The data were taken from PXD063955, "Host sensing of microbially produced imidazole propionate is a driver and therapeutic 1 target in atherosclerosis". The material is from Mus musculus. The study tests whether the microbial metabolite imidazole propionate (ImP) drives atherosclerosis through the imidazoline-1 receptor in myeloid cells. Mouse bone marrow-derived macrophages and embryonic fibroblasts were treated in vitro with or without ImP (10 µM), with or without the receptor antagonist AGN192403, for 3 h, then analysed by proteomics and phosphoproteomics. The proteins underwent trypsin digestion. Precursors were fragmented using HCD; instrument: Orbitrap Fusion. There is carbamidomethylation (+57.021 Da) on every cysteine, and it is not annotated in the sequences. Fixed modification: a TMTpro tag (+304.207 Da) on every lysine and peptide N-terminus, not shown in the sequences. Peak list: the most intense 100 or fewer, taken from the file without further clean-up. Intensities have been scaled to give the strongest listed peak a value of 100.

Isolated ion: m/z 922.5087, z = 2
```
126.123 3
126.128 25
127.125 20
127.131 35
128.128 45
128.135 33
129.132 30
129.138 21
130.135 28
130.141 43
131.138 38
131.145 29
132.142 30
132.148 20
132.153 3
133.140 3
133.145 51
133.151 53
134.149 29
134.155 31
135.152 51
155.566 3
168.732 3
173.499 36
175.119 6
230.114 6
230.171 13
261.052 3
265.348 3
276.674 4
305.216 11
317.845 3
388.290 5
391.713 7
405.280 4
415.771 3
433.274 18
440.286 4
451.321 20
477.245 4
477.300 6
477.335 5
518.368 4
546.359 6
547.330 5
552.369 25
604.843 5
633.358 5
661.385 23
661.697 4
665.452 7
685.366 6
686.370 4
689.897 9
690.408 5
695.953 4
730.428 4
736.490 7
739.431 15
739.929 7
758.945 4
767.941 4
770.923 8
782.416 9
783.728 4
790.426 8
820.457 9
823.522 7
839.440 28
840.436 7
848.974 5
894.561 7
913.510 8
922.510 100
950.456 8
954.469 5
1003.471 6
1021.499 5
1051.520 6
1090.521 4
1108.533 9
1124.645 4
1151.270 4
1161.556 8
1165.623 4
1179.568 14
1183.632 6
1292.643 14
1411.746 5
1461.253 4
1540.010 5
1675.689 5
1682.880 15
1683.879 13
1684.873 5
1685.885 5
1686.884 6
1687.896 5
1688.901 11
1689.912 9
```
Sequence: QLDECASAITK
Confidence in the match: 0.99
Formula: C66[13C]14H136N16[15N]4O26S
Calculated mass: 1843.0006 Da
Mass error: +1.2 ppm
Backbone bonds with an ion: 10 of 10
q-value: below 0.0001
Protein: Structural maintenance of chromosomes protein 4 (Smc4, Q8CG47)
Residues: 910-920
Organism: Mus musculus
Neutral mass: 1843.003 Da
Interpreted peaks: 126.12 -> reporter ion, 126.13 -> reporter ion, 127.13 -> reporter ion, 127.13 -> reporter ion, 128.13 -> reporter ion, 128.14 -> reporter ion, 129.13 -> reporter ion, 129.14 -> reporter ion, 130.14 -> reporter ion, 130.14 -> reporter ion, 131.14 -> reporter ion, 131.15 -> reporter ion, 132.14 -> reporter ion, 132.15 -> reporter ion, 132.15 -> reporter ion, 133.14 -> reporter ion, 133.15 -> reporter ion, 133.15 -> reporter ion, 134.15 -> reporter ion, 134.16 -> reporter ion, 135.15 -> reporter ion, 230.11 -> int ASA, 305.22 -> intact tag, 405.28 -> a1, 433.27 -> b1, 451.32 -> y1, 518.37 -> a2, 546.36 -> b2, 552.37 -> y2, 661.39 -> b3, 665.45 -> y3, 736.49 -> y4, 790.43 -> b4, 823.52 -> y5, 894.56 -> y6, 913.51 -> prec-H2O(2+), 922.51 -> prec(2+), 950.46 -> b5, 1021.50 -> b6, 1090.52 -> b7-H2O, 1108.53 -> b7, 1161.56 -> b8-H2O, 1165.62 -> y8-H2O, 1179.57 -> b8, 1183.63 -> y8, 1292.64 -> b9, 1411.75 -> y10